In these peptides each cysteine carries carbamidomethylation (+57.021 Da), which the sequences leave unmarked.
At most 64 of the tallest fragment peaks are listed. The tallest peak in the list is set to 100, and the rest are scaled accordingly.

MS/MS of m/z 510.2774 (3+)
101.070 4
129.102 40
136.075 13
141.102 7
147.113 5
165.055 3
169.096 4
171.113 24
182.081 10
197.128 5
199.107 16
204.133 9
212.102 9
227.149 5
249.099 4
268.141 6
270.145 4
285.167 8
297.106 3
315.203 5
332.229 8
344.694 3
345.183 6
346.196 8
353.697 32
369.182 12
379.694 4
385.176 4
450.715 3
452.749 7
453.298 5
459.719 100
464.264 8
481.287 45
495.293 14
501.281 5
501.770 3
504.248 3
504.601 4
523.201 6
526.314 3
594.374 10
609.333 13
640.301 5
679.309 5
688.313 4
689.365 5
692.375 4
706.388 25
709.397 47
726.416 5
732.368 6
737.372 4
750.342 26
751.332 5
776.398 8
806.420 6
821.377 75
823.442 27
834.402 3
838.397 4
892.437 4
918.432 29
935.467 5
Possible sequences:
- QRPVIDNPNYKGK	0.99
Molecular formula: C67H109N21O20 | Precursor mass error: -3.5 ppm | Intensity explained: 62% | Cleavages seen: 10 of 12 | Protein: Calnexin (CANX, P27824) | Species: Homo sapiens
Annotated peaks: 101.07 [a1], 129.10 [y1-18], 136.08 [imm(Y)], 147.11 [y1], 197.13 [int(PV)], 204.13 [y2], 212.10 [int(NP)], 268.14 [b2-17], 285.17 [b2], 315.20 [y3-17], 332.23 [y3], 345.18 [y6-17^2], 346.20 [b6-18^2], 353.70 [y6^2], 459.72 [y8-17^2], 464.26 [b4-17], 481.29 [b4], 495.29 [y4], 504.60 [precursor-17^3], 594.37 [b5], 609.33 [y5], 689.37 [y6-17], 692.38 [b6-17], 706.39 [y6], 709.40 [b6], 806.42 [b7-17], 823.44 [b7], 918.43 [y8-17]

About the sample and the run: Sample organism: Homo sapiens. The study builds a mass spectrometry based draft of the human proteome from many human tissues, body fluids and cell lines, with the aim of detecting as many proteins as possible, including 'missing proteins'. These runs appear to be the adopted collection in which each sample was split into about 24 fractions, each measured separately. Fragment ions were generated by HCD.